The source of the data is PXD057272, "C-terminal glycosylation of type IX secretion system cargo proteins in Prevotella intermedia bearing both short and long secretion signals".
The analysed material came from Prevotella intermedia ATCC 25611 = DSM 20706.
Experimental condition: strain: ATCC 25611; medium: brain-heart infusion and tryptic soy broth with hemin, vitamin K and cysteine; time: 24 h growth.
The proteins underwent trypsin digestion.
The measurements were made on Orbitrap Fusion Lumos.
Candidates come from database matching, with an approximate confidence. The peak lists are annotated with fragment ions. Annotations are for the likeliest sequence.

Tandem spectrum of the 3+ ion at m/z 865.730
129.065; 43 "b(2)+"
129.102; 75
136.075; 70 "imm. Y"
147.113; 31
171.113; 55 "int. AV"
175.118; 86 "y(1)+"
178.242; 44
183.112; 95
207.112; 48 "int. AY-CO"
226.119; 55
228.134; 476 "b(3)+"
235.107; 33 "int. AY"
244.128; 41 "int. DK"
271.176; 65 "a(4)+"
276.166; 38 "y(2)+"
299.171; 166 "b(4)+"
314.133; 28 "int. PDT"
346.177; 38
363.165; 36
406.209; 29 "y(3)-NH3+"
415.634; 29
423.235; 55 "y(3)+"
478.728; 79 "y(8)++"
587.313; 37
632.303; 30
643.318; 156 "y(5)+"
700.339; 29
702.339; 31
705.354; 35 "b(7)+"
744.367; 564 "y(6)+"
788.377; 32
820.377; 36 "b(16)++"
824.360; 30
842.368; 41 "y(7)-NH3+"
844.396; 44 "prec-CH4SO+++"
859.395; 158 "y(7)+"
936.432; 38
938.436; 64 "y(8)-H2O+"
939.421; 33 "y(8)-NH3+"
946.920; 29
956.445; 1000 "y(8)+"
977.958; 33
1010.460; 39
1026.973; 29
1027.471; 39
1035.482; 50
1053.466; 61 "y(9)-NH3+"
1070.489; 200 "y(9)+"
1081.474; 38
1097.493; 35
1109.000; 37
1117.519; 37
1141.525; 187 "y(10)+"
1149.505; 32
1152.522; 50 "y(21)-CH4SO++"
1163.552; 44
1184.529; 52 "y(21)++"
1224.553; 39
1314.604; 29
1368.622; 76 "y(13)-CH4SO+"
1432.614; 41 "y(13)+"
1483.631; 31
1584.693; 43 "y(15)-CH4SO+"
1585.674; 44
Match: GAVAYDKNKTDGSM(ox)ANPDTGYFTR (very strong)
Modified residues: oxidation on M14; Elemental formula: C110H167N31O40S; Calculated mass: 2594.1707 Da; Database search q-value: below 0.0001; Observed mass: 2594.168 Da; Residues whose order the peaks leave open: G1-A2, Y5-K7, N8-D11, G12-M14, G20-Y21